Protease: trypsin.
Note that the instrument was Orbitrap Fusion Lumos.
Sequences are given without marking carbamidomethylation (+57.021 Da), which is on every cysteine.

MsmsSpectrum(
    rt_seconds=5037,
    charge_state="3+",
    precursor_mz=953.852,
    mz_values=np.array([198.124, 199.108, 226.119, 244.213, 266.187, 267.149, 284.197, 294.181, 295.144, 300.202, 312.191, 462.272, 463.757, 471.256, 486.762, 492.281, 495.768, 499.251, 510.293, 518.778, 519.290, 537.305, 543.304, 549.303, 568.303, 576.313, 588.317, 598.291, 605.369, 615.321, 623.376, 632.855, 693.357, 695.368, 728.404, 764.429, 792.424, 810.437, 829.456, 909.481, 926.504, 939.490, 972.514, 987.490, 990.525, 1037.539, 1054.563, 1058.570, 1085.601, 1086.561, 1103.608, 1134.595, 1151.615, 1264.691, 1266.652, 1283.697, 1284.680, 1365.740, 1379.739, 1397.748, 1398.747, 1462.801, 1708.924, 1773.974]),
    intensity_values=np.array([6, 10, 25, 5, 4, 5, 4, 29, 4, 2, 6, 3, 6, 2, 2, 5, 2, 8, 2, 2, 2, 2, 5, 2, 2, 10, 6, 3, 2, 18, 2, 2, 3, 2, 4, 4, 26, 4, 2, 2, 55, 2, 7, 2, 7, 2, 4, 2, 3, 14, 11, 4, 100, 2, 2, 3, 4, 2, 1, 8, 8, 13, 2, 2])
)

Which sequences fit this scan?
FFPPVPASSGVPTLPTIPQPTLPNQTR (confidence 99%)

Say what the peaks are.
198.124 int. PQ-CO, 199.108 int. PT, 226.119 int. PQ, 267.149 a2, 294.181 int. PPV, 295.144 b2, 312.191 int. PTL, 462.272 int. PPVPA, 463.757 y8++, 499.251 int. PASSGV, 510.293 int. PTLPT, 518.778 y9-H2O++, 537.305 int. PTIPQ, 549.303 int. PPVPAS, 576.313 y10++, 588.317 b5, 598.291 y5-NH3, 615.321 y5, 623.376 int. PTLPTI, 632.855 y11++, 728.404 y6, 829.456 y7, 909.481 y8-NH3, 926.504 y8, 987.490 b10, 1037.539 y9-NH3, 1054.563 y9, 1058.570 a11, 1086.561 b11, 1134.595 y10-NH3, 1151.615 y10, 1264.691 y11, 1266.652 b13-H2O, 1365.740 y12, 1379.739 b14-H2O, 1397.748 b14, 1398.747 b14 isotope, 1462.801 y13, 1708.924 b17, 1773.974 y16

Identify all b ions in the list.
b2, b5, b10, b11, b14 and b17.

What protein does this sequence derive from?
WD domain containing protein (EHI_103410, A0A8U0WQ03), residues 742 to 768.

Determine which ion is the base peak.
That peak, m/z 1151.615, is y10: the last 10 residues (PQPTLPNQTR), charge 1+.

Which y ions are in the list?
y5, y6, y7, y8, y9, y10, y11, y12, y13 and y16.